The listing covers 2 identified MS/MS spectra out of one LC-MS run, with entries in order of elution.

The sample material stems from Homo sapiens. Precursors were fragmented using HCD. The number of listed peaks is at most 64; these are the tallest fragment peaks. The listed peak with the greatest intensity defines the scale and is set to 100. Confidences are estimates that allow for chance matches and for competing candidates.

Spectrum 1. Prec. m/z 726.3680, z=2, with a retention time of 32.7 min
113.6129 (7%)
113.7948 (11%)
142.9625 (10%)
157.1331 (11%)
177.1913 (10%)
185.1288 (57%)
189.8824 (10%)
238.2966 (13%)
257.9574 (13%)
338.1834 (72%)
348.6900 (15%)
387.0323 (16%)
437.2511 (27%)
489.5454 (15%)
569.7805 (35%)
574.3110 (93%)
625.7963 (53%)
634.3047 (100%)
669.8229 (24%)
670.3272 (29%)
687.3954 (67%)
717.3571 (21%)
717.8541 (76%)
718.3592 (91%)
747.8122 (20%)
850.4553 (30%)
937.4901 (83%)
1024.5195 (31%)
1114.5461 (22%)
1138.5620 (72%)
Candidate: LAENSSYIHVYR, probability 0.99
Protein match: Protein kinase C and casein kinase substrate in neurons protein 1 (PACSIN1, Q9BY11)
Taxon: Homo sapiens
Marked peaks: 338.1834 y2 | 437.2511 y3 | 574.3110 y4 | 687.3954 y5 | 850.4553 y6 | 937.4901 y7 | 1024.5195 y8 | 1138.5620 y9 | 569.7805 y9++ | 634.3047 y10++ | 669.8229 y11++ | 185.1288 b2 | 1114.5461 b10 | 625.7963 y10-NH3++ | 157.1331 a2 | 717.3571 prec-H2O++ | 717.8541 prec-NH3++ | 670.3272 y11++ M+1 | 718.3592 prec-NH3++ M+1

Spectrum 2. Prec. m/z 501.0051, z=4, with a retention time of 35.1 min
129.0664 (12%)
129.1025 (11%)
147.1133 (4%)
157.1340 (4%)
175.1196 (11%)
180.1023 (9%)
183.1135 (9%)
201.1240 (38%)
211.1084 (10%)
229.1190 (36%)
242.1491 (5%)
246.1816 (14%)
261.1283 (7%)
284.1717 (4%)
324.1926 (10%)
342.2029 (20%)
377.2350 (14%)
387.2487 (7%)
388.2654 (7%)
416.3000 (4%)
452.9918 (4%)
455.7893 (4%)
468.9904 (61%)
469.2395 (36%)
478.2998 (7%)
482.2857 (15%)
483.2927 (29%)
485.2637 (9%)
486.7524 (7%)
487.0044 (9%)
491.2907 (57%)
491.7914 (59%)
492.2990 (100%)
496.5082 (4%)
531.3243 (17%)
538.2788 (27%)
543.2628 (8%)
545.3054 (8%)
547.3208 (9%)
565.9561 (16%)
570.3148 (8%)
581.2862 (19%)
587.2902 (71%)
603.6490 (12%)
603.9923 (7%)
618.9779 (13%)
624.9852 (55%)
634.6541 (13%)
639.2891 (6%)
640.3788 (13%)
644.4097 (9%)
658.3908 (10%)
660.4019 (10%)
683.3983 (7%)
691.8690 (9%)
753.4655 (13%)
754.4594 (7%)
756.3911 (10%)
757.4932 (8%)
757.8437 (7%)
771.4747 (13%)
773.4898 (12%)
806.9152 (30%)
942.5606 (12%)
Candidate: GAIM(ox)TEADKVSELHQEVK, probability 0.90
Protein match: Protein kinase C and casein kinase substrate in neurons protein 1 (PACSIN1, Q9BY11)
Taxon: Homo sapiens
Marked peaks: 147.1133 y1 | 246.1816 y2 | 691.8690 y12++ | 756.3911 y13++ | 806.9152 y14++ | 538.2788 y14+++ | 587.2902 y15+++ | 624.9852 y16+++ | 468.9904 y16++++ | 486.7524 y17++++ | 129.0664 b2 | 242.1491 b3 | 129.1025 y1-H2O | 496.5082 prec-H2O++++ | 469.2395 y16++++ M+1 | 487.0044 y17++++ M+1